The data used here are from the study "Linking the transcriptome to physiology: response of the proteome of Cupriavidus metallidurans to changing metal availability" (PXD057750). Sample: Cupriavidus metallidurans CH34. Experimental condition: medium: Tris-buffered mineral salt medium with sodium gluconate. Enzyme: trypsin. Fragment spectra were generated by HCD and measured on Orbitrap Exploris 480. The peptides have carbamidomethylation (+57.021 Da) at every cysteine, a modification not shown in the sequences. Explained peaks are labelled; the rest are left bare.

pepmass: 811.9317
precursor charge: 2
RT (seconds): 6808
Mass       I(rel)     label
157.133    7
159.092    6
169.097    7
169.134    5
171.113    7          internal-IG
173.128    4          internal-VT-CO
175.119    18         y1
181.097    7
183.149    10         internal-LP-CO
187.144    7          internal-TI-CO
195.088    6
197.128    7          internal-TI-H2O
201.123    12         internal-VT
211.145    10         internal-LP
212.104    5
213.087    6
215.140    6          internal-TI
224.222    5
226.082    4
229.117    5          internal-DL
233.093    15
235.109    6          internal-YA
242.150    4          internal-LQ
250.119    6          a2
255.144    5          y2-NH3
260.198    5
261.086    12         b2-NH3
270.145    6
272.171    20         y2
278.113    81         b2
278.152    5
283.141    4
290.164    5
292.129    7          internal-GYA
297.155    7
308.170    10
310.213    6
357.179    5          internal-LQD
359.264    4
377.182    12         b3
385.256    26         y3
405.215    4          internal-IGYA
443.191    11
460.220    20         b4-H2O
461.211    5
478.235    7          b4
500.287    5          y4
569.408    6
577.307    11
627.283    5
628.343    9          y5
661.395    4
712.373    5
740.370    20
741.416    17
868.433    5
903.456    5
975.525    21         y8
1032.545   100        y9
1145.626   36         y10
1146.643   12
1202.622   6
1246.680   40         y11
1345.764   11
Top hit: YNVTIGYALQDLPR
Assignment confidence: 99%
PTMs: none
Cleavages seen: 10 of 13
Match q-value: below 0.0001
Protein: Galactarate dehydratase (garD, Q1LE30)
Taxon: Cupriavidus metallidurans
Precursor neutral mass: 1621.849 Da
Order not shown by the fragments: Y1-N2, Y7-L9
Looks chimeric with: HGIPTAYYQTFSDAAGAHAYIDAQGAPIVIK, charge 4, m/z 812.41; its peaks: b2 195.088, y2 260.198, b3 308.170, y3 359.264, b6 577.307, b7 740.370